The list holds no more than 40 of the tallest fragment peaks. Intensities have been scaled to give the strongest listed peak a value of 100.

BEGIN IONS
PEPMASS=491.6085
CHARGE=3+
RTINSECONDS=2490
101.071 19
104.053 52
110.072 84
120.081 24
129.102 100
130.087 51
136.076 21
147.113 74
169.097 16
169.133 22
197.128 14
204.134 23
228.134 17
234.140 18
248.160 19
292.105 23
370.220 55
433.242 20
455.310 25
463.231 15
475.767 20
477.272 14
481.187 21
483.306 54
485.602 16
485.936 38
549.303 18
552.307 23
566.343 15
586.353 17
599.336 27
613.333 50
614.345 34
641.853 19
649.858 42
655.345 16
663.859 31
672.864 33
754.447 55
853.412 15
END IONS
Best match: [Carbamyl]-GRIPVNNRFQTK, moderate
Precursor neutral mass: 1471.804 Da
Annotation: {"101.07": "immonium Q", "120.08": "immonium F", "129.10": "y1-H2O", "130.09": "y1-NH3", "147.11": "y1", "234.14": "b4++", "248.16": "y2", "370.22": "b3", "475.77": "b8++", "485.60": "precursor-H2O+++", "485.94": "precursor-NH3+++", "549.30": "b9++", "552.31": "y9++", "566.34": "b5", "613.33": "b10++", "655.35": "b11-NH3++", "663.86": "b11++"}

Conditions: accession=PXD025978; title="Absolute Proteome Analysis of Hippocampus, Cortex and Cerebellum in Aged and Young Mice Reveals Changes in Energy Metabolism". Sample from Mus musculus. Label-free total protein approach proteomics comparing young (1 month) and aged (22 month) mouse brains. Hippocampus, frontal cortex and cerebellum from five animals per age group were analysed to assess age-related changes in energy metabolism and neurotransmission proteins. Conditions of this sample: strain: C57BL/10J; extract: SDS lysate, MED FASP LysC and trypsin digest. The protease here was trypsin. Which instrument and fragmentation? Q Exactive HF and HCD.